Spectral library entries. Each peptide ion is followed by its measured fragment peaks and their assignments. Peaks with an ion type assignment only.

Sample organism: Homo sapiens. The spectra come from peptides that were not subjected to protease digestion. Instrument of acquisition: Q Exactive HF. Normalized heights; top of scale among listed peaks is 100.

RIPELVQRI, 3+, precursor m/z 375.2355
86.097 100 imm. L/I
270.192 39 b(2)
416.263 41 y(3)
468.292 18 a(4)
496.287 60 b(4)
515.329 33 y(4)
609.371 14 b(5)
Conf.: 85%
Next best: RIPELRQVI, 10%

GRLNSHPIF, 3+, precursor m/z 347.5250
86.097 46 imm. L/I
110.072 18 imm. H
120.081 100 imm. F
166.086 31 y(1)
333.180 9 b(6)²⁺
381.703 5 b(7)²⁺
528.288 7 b(5)
637.352 10 a(6)
665.347 24 b(6)
Conf.: 95%

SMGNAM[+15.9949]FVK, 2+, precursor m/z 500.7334
72.081 98 imm. V
84.081 48 imm. K-NH3
87.056 32 imm. N
104.053 49 imm. M
120.081 48 imm. F
129.102 82 y(1)-H2O
130.086 41 y(1)-NH3
147.113 77 y(1)
191.085 100 a(2)
219.079 21 b(2)
243.109 25 internal-GNA
246.181 29 y(2)
393.249 27 y(3)
611.319 10 y(5)
718.390 41 y(7)-CH4SO
782.387 28 y(7)
Conf.: 95%